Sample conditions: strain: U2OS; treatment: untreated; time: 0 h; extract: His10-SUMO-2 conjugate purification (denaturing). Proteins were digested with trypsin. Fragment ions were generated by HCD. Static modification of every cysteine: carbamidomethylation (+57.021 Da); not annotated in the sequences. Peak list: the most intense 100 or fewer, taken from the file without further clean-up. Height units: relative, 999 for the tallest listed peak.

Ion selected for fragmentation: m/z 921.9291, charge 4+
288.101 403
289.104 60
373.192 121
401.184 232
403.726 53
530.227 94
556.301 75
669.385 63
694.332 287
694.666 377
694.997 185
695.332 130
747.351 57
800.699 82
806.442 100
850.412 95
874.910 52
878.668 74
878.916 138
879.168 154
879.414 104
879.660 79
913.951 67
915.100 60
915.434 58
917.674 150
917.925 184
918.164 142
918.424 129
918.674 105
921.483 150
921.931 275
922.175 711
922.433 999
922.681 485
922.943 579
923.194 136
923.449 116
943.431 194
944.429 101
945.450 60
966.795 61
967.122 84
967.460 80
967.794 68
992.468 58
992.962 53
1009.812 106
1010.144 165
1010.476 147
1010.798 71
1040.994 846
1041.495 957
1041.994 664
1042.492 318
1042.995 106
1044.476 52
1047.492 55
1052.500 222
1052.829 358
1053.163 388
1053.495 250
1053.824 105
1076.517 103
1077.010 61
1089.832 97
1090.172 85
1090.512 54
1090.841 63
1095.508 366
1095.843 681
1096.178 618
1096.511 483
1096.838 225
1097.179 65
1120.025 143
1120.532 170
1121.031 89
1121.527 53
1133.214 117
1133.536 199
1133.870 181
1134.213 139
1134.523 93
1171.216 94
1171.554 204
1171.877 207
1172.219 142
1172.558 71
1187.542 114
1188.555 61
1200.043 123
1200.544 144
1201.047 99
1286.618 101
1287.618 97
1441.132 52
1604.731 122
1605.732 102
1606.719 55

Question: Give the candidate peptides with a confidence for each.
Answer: [Acetyl]-MNLEQERPFVCSAPGCSQRFPTEDHLMIHR (99%)

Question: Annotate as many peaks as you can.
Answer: 556.301 [y4], 669.385 [y5 +L], 806.442 [y6 +H], 403.726 [y6²⁺], 992.468 [y16²⁺], 1040.994 [y17²⁺ +P], 694.332 [y17³⁺], 1076.517 [y18²⁺ +A], 1120.025 [y19²⁺ +S], 1200.043 [y20²⁺ +C], 966.795 [y24³⁺], 1009.812 [y25³⁺ +E], 1052.500 [y26³⁺ +Q], 1095.508 [y27³⁺ +E], 1133.214 [y28³⁺ +L], 1171.216 [y29³⁺ +N], 878.668 [y29⁴⁺], 288.101 [b2 +[Acetyl]-MN], 401.184 [b3 +L], 530.227 [b4 +E], 943.431 [b7 +QER], 1187.542 [b9 +PF], 1286.618 [b10 +V], 1604.731 [b13 +CSA], 1134.523 [y9-NH3], 373.192 [a3], 915.434 [a7], 917.674 [p-NH3⁴⁺], 921.931 [p⁴⁺], 289.104 [b2 iso1], 694.666 [y17³⁺ iso1], 694.997 [y17³⁺ iso2], 695.332 [y17³⁺ iso3], 878.916 [y29⁴⁺ iso1], 879.168 [y29⁴⁺ iso2], 879.414 [y29⁴⁺ iso3], 917.925 [p-NH3⁴⁺ iso1], 922.175 [p⁴⁺ iso1], 922.433 [p⁴⁺ iso2], 922.681 [p⁴⁺ iso3], 944.429 [b7 iso1], 967.122 [y24³⁺ iso1], 967.460 [y24³⁺ iso2], 967.794 [y24³⁺ iso3], 992.962 [y16²⁺ iso1], 1010.144 [y25³⁺ iso1], 1010.476 [y25³⁺ iso2], 1041.495 [y17²⁺ iso1], 1041.994 [y17²⁺ iso2], 1042.492 [y17²⁺ iso3], 1052.829 [y26³⁺ iso1], 1053.163 [y26³⁺ iso2], 1053.495 [y26³⁺ iso3], 1077.010 [y18²⁺ iso1], 1095.843 [y27³⁺ iso1], 1096.178 [y27³⁺ iso2], 1096.511 [y27³⁺ iso3], 1120.532 [y19²⁺ iso1], 1121.031 [y19²⁺ iso2], 1121.527 [y19²⁺ iso3], 1171.554 [y29³⁺ iso1], 1188.555 [b9 iso1], 1200.544 [y20²⁺ iso1], 1201.047 [y20²⁺ iso2], 1287.618 [b10 iso1], 1605.732 [b13 iso1]